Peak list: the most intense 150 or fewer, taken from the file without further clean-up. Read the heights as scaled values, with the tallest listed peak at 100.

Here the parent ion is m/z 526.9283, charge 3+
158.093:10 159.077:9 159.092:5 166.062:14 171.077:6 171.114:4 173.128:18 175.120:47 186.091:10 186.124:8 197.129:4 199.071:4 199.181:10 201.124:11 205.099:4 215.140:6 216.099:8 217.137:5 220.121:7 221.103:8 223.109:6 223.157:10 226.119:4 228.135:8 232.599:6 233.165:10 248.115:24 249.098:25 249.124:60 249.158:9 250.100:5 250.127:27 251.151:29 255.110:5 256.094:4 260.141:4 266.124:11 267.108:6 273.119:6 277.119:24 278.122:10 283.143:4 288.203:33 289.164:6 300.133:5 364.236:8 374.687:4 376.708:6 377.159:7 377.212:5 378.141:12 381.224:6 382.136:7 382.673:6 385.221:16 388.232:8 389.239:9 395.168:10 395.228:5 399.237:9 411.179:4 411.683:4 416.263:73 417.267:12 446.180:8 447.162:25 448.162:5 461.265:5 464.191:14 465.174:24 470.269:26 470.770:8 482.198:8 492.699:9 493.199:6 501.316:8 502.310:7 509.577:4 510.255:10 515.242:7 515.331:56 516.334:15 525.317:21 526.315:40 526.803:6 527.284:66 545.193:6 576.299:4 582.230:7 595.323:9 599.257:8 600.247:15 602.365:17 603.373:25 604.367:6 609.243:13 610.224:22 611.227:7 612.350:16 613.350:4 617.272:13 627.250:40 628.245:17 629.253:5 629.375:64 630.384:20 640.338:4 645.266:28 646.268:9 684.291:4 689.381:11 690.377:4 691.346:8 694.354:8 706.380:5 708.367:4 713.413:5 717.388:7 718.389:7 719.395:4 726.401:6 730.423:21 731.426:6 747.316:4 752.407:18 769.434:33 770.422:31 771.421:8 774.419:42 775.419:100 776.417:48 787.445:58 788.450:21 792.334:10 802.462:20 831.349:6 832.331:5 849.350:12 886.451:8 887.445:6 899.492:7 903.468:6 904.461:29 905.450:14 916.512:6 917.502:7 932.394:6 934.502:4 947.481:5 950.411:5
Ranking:
#1 QHESYFGTNVQLR | 99%
Mods: none; Monoisotopic mass: 1577.7587 Da; Error: +2.8 ppm; Bonds covered: 11 of 12; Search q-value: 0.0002; Neutral mass: 1577.763 Da; Order not fixed by the main ion series: Q1-H2
Ion assignments: y1 = 175.120, y2 = 288.203, y3 = 416.263, y4 = 515.331, y5 = 629.375, y6 = 730.423, y7 = 787.445, b2 = 266.124, b3 = 395.168, b4 = 482.198, b5 = 645.266, b6 = 792.334, b7 = 849.350, b8 = 950.411, y1-17 = 158.093, y3-17 = 399.237, y5-17 = 612.350, y7-18 = 769.434, y7-17 = 770.422, y7-18^2 = 385.221, b2-18 = 248.115, b2-17 = 249.098, b3-18 = 377.159, b3-17 = 378.141, b4-18 = 464.191, b4-17 = 465.174, b4-18^2 = 232.599, b5-18 = 627.250, b7-18 = 831.349, b7-17 = 832.331, b8-18 = 932.394, a5 = 617.272, int. GT = 159.077, int. FG = 205.099, int. TN = 216.099, int. VQ = 228.135, int. GTN-18 = 255.110, int. HE = 267.108, int. GTN = 273.119, b2-17 M+1 = 250.100, y3 M+1 = 417.267, y4 M+1 = 516.334, y5-17 M+1 = 613.350, b5 M+1 = 646.268, y6 M+1 = 731.426, y7-17 M+1 = 771.421, y7 M+1 = 788.450
Likely also present: FEGDTLVNR/2 at m/z 525.77, with b2 = 277.119, y2 = 289.164, y3 = 388.232, y4 = 501.316, y5 = 602.365, y6 = 717.388

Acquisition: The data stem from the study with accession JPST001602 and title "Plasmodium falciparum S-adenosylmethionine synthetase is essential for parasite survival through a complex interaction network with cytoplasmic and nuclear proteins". Cleavage enzyme: trypsin. Fragmentation by HCD.